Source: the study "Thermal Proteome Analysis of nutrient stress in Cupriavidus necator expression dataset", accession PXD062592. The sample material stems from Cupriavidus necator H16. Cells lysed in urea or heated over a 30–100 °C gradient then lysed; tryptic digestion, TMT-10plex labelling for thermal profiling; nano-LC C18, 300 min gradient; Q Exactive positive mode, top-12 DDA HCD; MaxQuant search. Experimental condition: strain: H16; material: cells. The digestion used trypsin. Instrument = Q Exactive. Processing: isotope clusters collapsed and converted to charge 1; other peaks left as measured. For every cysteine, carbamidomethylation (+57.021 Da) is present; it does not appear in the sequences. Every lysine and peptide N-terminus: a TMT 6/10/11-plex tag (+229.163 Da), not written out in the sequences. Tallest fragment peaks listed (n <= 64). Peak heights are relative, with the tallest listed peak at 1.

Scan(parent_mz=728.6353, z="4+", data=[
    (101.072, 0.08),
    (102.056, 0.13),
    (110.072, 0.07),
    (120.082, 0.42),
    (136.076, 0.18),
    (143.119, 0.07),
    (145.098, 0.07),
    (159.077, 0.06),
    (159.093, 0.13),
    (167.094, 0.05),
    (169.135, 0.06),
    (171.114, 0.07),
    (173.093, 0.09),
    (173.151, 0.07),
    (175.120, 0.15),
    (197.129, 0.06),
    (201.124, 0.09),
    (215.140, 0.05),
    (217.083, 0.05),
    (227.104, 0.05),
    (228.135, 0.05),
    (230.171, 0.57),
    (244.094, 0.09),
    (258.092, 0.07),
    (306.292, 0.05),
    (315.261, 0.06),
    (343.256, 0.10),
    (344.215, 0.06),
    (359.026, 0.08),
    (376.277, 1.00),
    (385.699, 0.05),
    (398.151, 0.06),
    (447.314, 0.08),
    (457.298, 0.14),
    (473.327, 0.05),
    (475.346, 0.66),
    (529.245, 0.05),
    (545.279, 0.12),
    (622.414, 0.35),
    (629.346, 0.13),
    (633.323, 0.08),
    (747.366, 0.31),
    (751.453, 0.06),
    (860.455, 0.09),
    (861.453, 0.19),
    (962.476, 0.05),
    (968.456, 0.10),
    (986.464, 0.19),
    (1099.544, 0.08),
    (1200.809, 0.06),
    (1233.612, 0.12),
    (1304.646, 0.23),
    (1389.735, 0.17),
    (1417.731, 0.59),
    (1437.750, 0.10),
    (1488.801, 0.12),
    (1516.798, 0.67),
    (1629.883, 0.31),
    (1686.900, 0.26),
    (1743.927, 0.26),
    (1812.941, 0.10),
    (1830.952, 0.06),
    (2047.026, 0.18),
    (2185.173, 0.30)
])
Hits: {"LNGDFADRDAIVLGGSTDNEFVK": "99%"}
Mods: only the fixed ones
Molecular formula: C122[13C]8H205N31[15N]2O42
Matched intensity: 67%
Backbone bonds with an ion: 17 of 22
From protein: Alkyl hydroperoxide reductase C (H16_A1460, Q0KBM6)
Observed mass: 2910.512 Da
Order taken from the database: G3-D4, F5-D7, R8-D9, T17-D18
Annotated peaks: 376.28 y(1), 475.35 y(2), 622.41 y(3), 751.45 y(4), 343.26 b(1), 457.30 b(2), 629.35 b(4), 962.48 b(7), 1233.61 b(9), 1304.65 b(10), 1417.73 b(11), 1516.80 b(12), 1629.88 b(13), 1686.90 b(14), 1743.93 b(15), 1830.95 b(16), 2047.03 b(18), 1812.94 b(16)-H2O, 315.26 a(1), 1389.74 a(11), 1488.80 a(12), 143.12 int(LG-CO), 171.11 int(LG), 217.08 int(TD), 228.14 int(LGG), 244.09 int(NE), 102.06 imm. E, 120.08 imm. F, 230.17 intact tag